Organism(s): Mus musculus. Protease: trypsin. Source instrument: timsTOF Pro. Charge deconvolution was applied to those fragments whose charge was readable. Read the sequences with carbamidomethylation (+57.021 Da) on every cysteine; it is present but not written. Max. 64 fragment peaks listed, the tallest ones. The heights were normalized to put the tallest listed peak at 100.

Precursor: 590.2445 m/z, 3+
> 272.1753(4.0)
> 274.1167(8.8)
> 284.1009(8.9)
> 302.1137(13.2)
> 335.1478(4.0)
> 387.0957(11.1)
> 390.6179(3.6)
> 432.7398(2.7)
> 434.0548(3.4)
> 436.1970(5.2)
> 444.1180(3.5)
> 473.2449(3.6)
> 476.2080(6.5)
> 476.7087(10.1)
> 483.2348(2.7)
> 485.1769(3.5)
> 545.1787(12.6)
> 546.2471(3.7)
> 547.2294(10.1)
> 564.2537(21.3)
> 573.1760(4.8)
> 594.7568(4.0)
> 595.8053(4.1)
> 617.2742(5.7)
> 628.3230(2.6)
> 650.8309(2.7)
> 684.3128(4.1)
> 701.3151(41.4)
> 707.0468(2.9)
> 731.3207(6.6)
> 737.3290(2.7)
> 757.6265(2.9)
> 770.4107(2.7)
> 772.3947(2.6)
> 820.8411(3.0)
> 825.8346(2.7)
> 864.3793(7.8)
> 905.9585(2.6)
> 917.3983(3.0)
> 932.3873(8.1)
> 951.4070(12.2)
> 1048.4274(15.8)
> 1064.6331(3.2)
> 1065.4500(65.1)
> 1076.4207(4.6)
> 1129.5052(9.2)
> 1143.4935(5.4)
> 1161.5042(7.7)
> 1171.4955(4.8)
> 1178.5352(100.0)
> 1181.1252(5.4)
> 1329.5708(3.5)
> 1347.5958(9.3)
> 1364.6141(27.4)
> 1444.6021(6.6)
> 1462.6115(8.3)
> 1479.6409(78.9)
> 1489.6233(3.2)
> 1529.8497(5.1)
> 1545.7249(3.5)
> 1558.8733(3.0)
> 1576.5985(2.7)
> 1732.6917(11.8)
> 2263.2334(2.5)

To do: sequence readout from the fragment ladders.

The neutral mass of the precursor (m/z 590.2445, 3+) is 1767.712 Da.

y series, read from the C-terminus, starting from water plus a proton (19.018):
y2 335.1478: +316.1300 = possibly C(+57.02) + R
y3 436.1970: +101.0492 = T
y4 564.2537: +128.0567 = Q
y5 701.3151: +137.0614 = H
y6 864.3793: +163.0642 = Y
y7 951.4070: +87.0277 = S
y8 1065.4500: +114.0430 = N
y9 1178.5352: +113.0852 = L/I
y10 1364.6141: +186.0789 = W
y11 1479.6409: +115.0268 = D
From: last y ion; to: whole peptide (MH+); difference: 289.08 = possibly C(+57.02) + E

These steps get as far as <289.08>DWLNSYHQT<316.1300>, leaving the gaps open. Leu and Ile weigh the same, so both are written L.

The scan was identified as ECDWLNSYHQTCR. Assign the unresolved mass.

289.08 Da is EC(+57.02), whose residues add up to 289.073.
316.1300 Da is C(+57.02)R, whose residues add up to 316.132.
Whole peptide: calculated 1767.709 Da, measured 1767.712.

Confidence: almost certain, 99%
Annotated peaks: y4-NH3 2+ = 274.1167 | int(DW) = 302.1137 | y2 = 335.1478 | b3-H2O = 387.0957 | y3 = 436.1970 | y7 2+ = 476.2080 | y4-H2O = 546.2471 | y4-NH3 = 547.2294 | y4 = 564.2537 | b4-H2O = 573.1760 | y5 = 701.3151 | y11-H2O 2+ = 731.3207 | y6 = 864.3793 | y7 = 951.4070 | y8-NH3 = 1048.4274 | y8 = 1065.4500 | y9-NH3 = 1161.5042 | y9 = 1178.5352 | y10-NH3 = 1347.5958 | y10 = 1364.6141 | y11-NH3 = 1462.6115 | y11 = 1479.6409 | b12-H2O = 1576.5985